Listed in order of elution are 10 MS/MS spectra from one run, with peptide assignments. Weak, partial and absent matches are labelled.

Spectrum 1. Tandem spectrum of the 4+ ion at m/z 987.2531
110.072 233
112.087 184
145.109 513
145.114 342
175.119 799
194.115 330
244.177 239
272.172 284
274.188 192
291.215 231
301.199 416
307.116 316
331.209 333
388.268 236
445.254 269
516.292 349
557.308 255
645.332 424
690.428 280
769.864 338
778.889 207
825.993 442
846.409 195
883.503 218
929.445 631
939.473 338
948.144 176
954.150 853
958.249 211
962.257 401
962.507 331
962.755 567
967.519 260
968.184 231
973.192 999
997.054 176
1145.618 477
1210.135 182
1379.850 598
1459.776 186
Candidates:
- (itraq4)-VSNAESNT(ph)PK(itraq4)EEPSNPEDRDPQVLLK(itraq4)PEGVR via the M+2 peak 90%
- (itraq4)-VSNAES(ph)NTPK(itraq4)EEPSNPEDRDPQVLLK(itraq4)PEGVR via the M+2 peak 5%
Theoretical neutral mass: 3942.9690 Da
Explained intensity: 64%
Stretches of unproven order: S6-N7, P9-E11, P13-E17, R19-D20, P21-K26, P27-G29
Peak identities for the leading candidate: {"y1": 175.119, "y2": 274.188, "y5": 557.308, "y11": 1379.850, "y11++": 690.428, "y13++": 825.993, "y14++": 883.503, "y19++": 1145.618, "y20++": 1210.135, "y23+++": 973.192, "b1": 244.177, "b2": 331.209, "b3": 445.254, "b4": 516.292, "b5": 645.332, "b7": 846.409, "b8-H3PO4": 929.445, "b12-H3PO4++": 778.889, "precursor-H3PO4++++": 962.257, "Imm-R-NH3": 112.087, "cleaved tag": 145.109, "precursor-H3PO4++++ isotope": 962.507, "precursor-H3PO4++++ 2nd isotope": 962.755}

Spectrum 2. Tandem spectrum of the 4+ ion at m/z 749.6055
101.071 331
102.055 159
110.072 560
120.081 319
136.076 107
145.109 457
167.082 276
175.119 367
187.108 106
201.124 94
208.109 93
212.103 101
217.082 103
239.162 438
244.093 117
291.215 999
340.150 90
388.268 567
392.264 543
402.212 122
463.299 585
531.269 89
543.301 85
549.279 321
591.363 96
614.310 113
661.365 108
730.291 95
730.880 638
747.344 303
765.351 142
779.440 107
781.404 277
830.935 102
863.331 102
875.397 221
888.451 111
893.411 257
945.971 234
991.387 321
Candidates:
- (itraq4)-TS(ph)SFTDQLDDVTPNRENASTQATK(itraq4) via the M+1 peak 50%
- (itraq4)-TSS(ph)FTDQLDDVTPNRENASTQATK(itraq4) via the M+1 peak 40%
- (itraq4)-T(ph)SSFTDQLDDVTPNRENASTQATK(itraq4) via the M+1 peak 10%
Peak identities for the leading candidate: {"y1": 291.215, "y2": 392.264, "y3": 463.299, "y4": 591.363, "y6": 779.440, "y12++": 730.880, "y13++": 781.404, "y14++": 830.935, "y15++": 888.451, "y16++": 945.971, "b6": 863.331, "b7": 991.387, "b3-H3PO4": 402.212, "b4-H3PO4": 549.279, "b5-H2O": 730.291, "b6-H3PO4": 765.351, "b7-H3PO4": 893.411, "int VT": 201.124, "int PN": 212.103, "int TD": 217.082, "int DQ": 244.093, "Imm-Q": 101.071, "Imm-E": 102.055, "Imm-F": 120.081, "cleaved tag": 145.109}

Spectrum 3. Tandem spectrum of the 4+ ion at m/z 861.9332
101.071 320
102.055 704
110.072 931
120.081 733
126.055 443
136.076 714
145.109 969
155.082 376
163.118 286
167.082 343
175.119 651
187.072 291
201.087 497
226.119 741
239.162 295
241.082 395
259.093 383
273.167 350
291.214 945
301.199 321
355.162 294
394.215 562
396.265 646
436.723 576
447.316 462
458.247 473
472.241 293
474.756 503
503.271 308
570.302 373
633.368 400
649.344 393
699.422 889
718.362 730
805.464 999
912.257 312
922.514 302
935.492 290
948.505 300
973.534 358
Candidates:
- (itraq4)-QFTQS(ph)PGAEEEATSFPDTK(itraq4)VTYVDRK(itraq4) via the M+1 peak 85%
- (itraq4)-QFT(ph)QSPGAEEEATSFPDTK(itraq4)VTYVDRK(itraq4) via the M+1 peak 5%
Theoretical neutral mass: 3442.6659 Da
Explained intensity: 49%
Stretches of unproven order: F2-Q4, S5-T13, S14-F15, P16-D17, T18-D24
Peak identities for the leading candidate: {"y1": 291.214, "y2": 447.316, "y9++": 699.422, "y11++": 805.464, "y13++": 922.514, "b1": 273.167, "b4": 649.344, "b3-H2O": 503.271, "b5-H3PO4": 718.362, "int PGA": 226.119, "int PGAE": 355.162, "Imm-Q": 101.071, "Imm-E": 102.055, "Imm-F": 120.081, "Imm-Y": 136.076, "cleaved tag": 145.109}

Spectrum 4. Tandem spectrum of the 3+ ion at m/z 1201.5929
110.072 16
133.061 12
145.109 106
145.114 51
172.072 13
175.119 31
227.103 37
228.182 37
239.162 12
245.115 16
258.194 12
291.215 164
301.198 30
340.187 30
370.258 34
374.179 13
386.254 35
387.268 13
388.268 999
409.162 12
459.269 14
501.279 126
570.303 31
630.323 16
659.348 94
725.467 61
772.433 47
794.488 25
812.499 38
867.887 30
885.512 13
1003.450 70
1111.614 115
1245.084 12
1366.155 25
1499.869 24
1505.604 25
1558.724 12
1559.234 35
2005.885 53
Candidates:
- (itraq4)-LGADES(ph)EEEGRSFSNVGDPEIIK(itraq4)SPSDPK(itraq4) via the M+1 peak 50%
- (itraq4)-LGADESEEEGRS(ph)FSNVGDPEIIK(itraq4)SPSDPK(itraq4) via the M+1 peak 20%
- (itraq4)-LGADESEEEGRSFS(ph)NVGDPEIIK(itraq4)SPSDPK(itraq4) via the M+1 peak 15%
Peak identities for the leading candidate: {"y1": 291.215, "y2": 388.268, "b1": 258.194, "b3": 386.254, "b4": 501.279, "b5": 630.323, "y2-H2O": 370.258, "b15-H3PO4++": 867.887, "b18-H3PO4": 2005.885, "b18-H3PO4++": 1003.450, "int PE": 227.103, "int PEI": 340.187, "int PEIIK(itraq4)": 725.467, "int PEIIK(itraq4)S": 812.499, "cleaved tag": 145.109}

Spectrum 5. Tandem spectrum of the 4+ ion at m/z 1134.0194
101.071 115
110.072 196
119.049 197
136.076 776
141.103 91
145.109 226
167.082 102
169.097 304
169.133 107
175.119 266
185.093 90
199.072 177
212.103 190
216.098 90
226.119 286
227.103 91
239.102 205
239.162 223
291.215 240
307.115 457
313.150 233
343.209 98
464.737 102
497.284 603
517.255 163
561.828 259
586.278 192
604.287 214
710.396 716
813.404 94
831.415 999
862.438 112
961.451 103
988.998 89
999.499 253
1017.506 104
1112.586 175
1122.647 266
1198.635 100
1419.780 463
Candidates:
- (itraq4)-SGPMSLNPALADGSESEAEDGM(ox)LGPQES(ph)DPEAPQK(itraq4)QPPQR via the M+1 peak 15%
- (itraq4)-SGPMSLNPALADGS(ph)ESEAEDGM(ox)LGPQESDPEAPQK(itraq4)QPPQR via the M+1 peak 15%
- (itraq4)-SGPMSLNPALADGSES(ph)EAEDGM(ox)LGPQESDPEAPQK(itraq4)QPPQR via the M+1 peak 15%
- (itraq4)-SGPMSLNPALADGS(ph)ESEAEDGM(ox)LGPQ(deam)ESDPEAPQK(itraq4)QPPQR 10%
Peak identities for the leading candidate: {"y1": 175.119, "y4": 497.284, "y8": 1122.647, "y8++": 561.828, "y11": 1419.780, "y11++": 710.396, "b4": 517.255, "b5": 604.287, "b7": 831.415, "b9": 999.499, "b10": 1112.586, "b5-H2O": 586.278, "b7-H2O": 813.404, "int PA-CO": 141.103, "int PA": 169.097, "int NP": 212.103, "int PQ": 226.119, "int PE": 227.103, "Imm-Q": 101.071, "cleaved tag": 145.109}

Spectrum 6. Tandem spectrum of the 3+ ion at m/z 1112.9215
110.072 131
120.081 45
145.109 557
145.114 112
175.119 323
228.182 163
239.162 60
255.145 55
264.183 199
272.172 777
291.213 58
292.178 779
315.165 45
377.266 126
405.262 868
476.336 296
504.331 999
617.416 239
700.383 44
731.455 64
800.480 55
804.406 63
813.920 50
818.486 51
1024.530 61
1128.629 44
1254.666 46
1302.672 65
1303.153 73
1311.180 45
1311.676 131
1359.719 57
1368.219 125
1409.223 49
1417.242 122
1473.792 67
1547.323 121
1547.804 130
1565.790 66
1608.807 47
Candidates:
- (itraq4)-FIVLNSLNQNAK(itraq4)PEGSEQAELGRLS(ph)PR via the M+1 peak 75%
- (itraq4)-FIVLNSLNQNAK(itraq4)PEGS(ph)EQAELGRLSPR via the M+1 peak 5%
Peak identities for the leading candidate: {"y1": 175.119, "y2": 272.172, "y22++": 1303.153, "b1": 292.178, "b2": 405.262, "b3": 504.331, "b4": 617.416, "b5": 731.455, "b6": 818.486, "y2-NH3": 255.145, "y15-H3PO4++": 804.406, "y23-H3PO4++": 1311.180, "y26-H3PO4++": 1473.792, "b6-H2O": 800.480, "a1": 264.183, "a2": 377.266, "a3": 476.336, "int LNS": 315.165, "Imm-F": 120.081, "cleaved tag": 145.109, "y23-H3PO4++ isotope": 1311.676}

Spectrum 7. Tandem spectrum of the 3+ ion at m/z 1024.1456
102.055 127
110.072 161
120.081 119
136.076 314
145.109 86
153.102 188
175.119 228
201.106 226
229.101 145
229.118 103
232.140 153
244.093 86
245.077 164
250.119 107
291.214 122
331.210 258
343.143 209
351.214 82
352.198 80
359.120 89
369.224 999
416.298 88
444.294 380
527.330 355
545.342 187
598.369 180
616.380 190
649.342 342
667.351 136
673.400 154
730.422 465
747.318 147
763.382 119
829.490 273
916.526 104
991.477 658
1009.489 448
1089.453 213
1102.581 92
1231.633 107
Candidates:
- (itraq4)-SVLTAGGVSGEELDENYVPM(ox)NPNS(ph)PPR via the M+1 peak 95%
Theoretical neutral mass: 3068.3920 Da
Explained intensity: 69%
Stretches of unproven order: G10-E11, L13-N21, P22-S24
Peak identities: {"y1": 175.119, "y3": 369.224, "y6": 747.318, "b1": 232.140, "b2": 331.210, "b3": 444.294, "b4": 545.342, "b5": 616.380, "b6": 673.400, "b7": 730.422, "b8": 829.490, "b9": 916.526, "b11": 1102.581, "b12": 1231.633, "y3-H2O": 351.214, "y3-NH3": 352.198, "y6-H3PO4": 649.342, "y7-H3PO4": 763.382, "b4-H2O": 527.330, "b5-H2O": 598.369, "a3": 416.298, "int LD": 229.118, "int EN": 244.093, "int DE": 245.077, "int DEN": 359.120, "Imm-E": 102.055, "Imm-Y": 136.076, "cleaved tag": 145.109}

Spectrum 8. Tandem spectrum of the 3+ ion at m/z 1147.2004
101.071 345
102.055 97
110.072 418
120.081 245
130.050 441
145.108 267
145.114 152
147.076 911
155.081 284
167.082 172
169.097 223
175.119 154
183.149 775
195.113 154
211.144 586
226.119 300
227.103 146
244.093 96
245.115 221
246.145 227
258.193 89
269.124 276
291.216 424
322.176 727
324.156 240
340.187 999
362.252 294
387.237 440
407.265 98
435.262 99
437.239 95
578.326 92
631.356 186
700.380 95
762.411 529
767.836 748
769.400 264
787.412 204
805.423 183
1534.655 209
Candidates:
- (itraq4)-IEPFSSPPELPDVM(ox)K(itraq4)PQDSGGS(ph)ANEQAVQ via the M+1 peak 15%
- (itraq4)-IEPFSSPPELPDVM(ox)K(itraq4)PQDS(ph)GGSAN(deam)EQAVQ 10%
- (itraq4)-IEPFSSPPELPDVM(ox)K(itraq4)PQDS(ph)GGSANEQAVQ via the M+1 peak 10%
- (itraq4)-IEPFSS(ph)PPELPDVM(ox)K(itraq4)PQDSGGSANEQAVQ via the M+1 peak 10%
Peak identities for the leading candidate: {"y1": 147.076, "y2": 246.145, "b1": 258.193, "b2": 387.237, "b4": 631.356, "b6": 805.423, "y1-NH3": 130.050, "b5-H2O": 700.380, "b6-H2O": 787.412, "int PEL-H2O": 322.176, "int PPE": 324.156, "int PEL": 340.187, "int PPEL": 437.239, "Imm-Q": 101.071, "Imm-E": 102.055, "Imm-F": 120.081, "cleaved tag": 145.108}

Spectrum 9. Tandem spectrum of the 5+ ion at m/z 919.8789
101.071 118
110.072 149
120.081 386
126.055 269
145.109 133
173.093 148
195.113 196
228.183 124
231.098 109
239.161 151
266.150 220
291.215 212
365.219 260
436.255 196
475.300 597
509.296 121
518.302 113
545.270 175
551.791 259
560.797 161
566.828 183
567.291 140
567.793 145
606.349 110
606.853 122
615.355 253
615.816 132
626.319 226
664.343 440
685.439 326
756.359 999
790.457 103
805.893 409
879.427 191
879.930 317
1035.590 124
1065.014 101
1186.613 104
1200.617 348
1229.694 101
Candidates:
- (itraq4)-RQAFTPSSTMMEVFLQEK(itraq4)PPAVATSTAAPPPPSS(ph)PLPSK(itraq4) via the M+2 peak 75%
- (itraq4)-RQAFTPSSTMMEVFLQEK(itraq4)PPAVATSTAAPPPPS(ph)SPLPSK(itraq4) via the M+2 peak 15%
Peak identities for the leading candidate: {"y1": 291.215, "y3": 475.300, "y5": 685.439, "y9++": 567.291, "y10++": 615.816, "y11++": 664.343, "b9++": 560.797, "b10++": 626.319, "b12++": 756.359, "b13++": 805.893, "b14++": 879.427, "b18++": 1200.617, "b31+++": 1186.613, "y9-H3PO4": 1035.590, "y9-H3PO4++": 518.302, "y10-H3PO4++": 566.828, "y11-H3PO4": 1229.694, "y11-H3PO4++": 615.355, "b9-H2O++": 551.791, "int AT": 173.093, "int PP": 195.113, "int PPA": 266.150, "int PPAV": 365.219, "int PPAVA": 436.255, "Imm-Q": 101.071, "Imm-F": 120.081, "cleaved tag": 145.109, "y9++ isotope": 567.793, "b14++ isotope": 879.930}

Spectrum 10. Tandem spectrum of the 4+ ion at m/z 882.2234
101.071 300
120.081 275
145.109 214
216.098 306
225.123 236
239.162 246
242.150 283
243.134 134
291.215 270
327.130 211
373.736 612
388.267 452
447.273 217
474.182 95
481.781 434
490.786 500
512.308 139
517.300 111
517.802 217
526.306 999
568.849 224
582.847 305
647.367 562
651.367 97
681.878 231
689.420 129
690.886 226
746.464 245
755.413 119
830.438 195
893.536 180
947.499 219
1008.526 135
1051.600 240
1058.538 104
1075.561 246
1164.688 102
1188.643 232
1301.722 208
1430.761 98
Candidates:
- (itraq4)-LTK(itraq4)DFSALESQLQDTQELLQEENRQK(itraq4) via the M+2 peak 85%
- (itraq4)-LTK(itraq4)DFSALESQ(deam)LQDTQELLQEENRQK(itraq4) via the M+1 peak 10%
Theoretical neutral mass: 3522.8531 Da
Explained intensity: 87%
Stretches of unproven order: L1-D4, L12-D14, T15-Q16, N23-Q25
Peak identities for the leading candidate: {"y1": 291.215, "y4": 689.420, "y6": 947.499, "y7": 1075.561, "y8": 1188.643, "y9": 1301.722, "y9++": 651.367, "y10": 1430.761, "y12++": 830.438, "y15++": 1008.526, "b4": 746.464, "b4++": 373.736, "b5": 893.536, "b5++": 447.273, "b6++": 490.786, "b7": 1051.600, "b7++": 526.306, "b8": 1164.688, "b8++": 582.847, "b9++": 647.367, "b10++": 690.886, "y7-NH3": 1058.538, "b6-H2O++": 481.781, "b7-H2O++": 517.300, "b10-H2O++": 681.878, "int SQ": 216.098, "int LE-H2O": 225.123, "int QL": 242.150, "int LE": 243.134, "int DTQE": 474.182, "Imm-Q": 101.071, "Imm-F": 120.081, "cleaved tag": 145.109, "b7-H2O++ isotope": 517.802}

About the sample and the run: The sample was taken from Mus musculus. Peptides were generated by digestion with trypsin. MS instrument: Q Exactive.